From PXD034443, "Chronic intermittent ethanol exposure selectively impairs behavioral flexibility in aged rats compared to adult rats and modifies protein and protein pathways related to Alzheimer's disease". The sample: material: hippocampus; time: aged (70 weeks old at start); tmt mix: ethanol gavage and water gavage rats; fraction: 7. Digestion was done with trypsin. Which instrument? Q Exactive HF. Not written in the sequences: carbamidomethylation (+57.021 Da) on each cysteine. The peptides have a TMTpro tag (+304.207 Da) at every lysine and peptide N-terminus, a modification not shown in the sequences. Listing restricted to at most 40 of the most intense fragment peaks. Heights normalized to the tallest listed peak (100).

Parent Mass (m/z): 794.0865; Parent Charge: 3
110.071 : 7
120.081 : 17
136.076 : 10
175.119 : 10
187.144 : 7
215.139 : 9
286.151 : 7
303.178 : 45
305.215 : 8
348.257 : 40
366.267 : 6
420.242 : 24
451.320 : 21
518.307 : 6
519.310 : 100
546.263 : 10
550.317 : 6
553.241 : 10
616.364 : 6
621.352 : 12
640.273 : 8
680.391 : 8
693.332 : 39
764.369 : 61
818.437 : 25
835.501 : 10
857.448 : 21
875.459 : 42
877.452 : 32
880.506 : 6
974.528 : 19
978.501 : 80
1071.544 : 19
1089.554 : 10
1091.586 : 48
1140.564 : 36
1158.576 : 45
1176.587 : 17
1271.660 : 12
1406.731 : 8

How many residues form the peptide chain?
18 residues in total.

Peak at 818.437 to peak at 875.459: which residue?
The difference is 57.022, which corresponds to glycine (G), residue mass 57.021.

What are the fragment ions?
175.119,y1 +R
303.178,y2 +Q
546.263,y4 +QD
693.332,y5 +F
764.369,y6 +A
877.452,y7 +L
978.501,y8 +T
1091.586,y9 +I
1406.731,y12 +DSL
420.242,b1 +D
519.310,b2 +V
616.364,b3 +P
818.437,b4 +W[Oxidation]
875.459,b5 +G
974.528,b6 +V
1089.554,b7 +D
1176.587,b8 +S
286.151,y2-NH3
857.448,b5-H2O
1071.544,b7-H2O
1158.576,b8-H2O
1271.660,b9-H2O
187.144,internal IT-CO
215.139,internal IT
120.081,Imm-F
305.215,intact tag

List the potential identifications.
DVPW[Oxidation]GVDSLITLAFQDQR, probability 0.90

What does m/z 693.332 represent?
It is y5 at m/z 693.332: the last 5 residues (FQDQR), charge 1+.

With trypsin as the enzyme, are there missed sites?
None.

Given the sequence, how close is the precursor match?
-0.8 ppm, based on a calculated m/z of 794.0871.